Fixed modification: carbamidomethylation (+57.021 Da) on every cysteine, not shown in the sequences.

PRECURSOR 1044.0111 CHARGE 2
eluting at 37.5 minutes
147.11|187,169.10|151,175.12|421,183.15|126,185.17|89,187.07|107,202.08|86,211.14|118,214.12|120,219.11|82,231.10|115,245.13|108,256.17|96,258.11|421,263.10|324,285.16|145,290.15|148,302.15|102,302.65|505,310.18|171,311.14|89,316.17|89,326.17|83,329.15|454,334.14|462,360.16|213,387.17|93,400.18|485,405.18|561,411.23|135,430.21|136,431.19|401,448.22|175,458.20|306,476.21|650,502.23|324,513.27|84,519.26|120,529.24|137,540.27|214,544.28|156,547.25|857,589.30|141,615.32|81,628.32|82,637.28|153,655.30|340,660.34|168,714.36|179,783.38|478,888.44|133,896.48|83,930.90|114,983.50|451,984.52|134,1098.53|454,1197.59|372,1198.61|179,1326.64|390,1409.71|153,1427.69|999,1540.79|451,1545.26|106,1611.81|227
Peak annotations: y1 147.11, DA internal 187.07, AF internal 219.11, TE internal 231.10, AAI internal 256.17, DAA internal 258.11, FD internal 263.10, b3 290.15, y2 310.18, AFD internal 334.14, b4-H2O 387.17, b4 405.18, y3 411.23, a5 448.22, b5-H2O 458.20, b5 476.21, a6 519.26, b6-H2O 529.24, y4 540.27, b6 547.25, y5-H2O 637.28, y5 655.30, b7 660.34, y12++ 714.36, y6 783.38, y7 896.48, y8 983.50, y9 1098.53, y10 1197.59, y11 1326.64, y12-H2O 1409.71, y12 1427.69, y13 1540.79, y14 1611.81
Suggested sequence: AAFDAAITEVDSIKDETYK, very strong
Modified residues: none
Chemical formula: C92H143N21O34
Calculated monoisotopic mass: 2086.0106 Da
Share of listed intensity explained: 65%
Cleavages seen: 16 of 18
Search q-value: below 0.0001
Precursor neutral mass: 2086.008 Da

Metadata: Sample species: Echinococcus multilocularis. The sample: material: metacestode vesicle tissue; method: nanoLC C18, Q Exactive, data-dependent label-free. Enzyme used for proteolysis: trypsin. Fragmentation technique: HCD.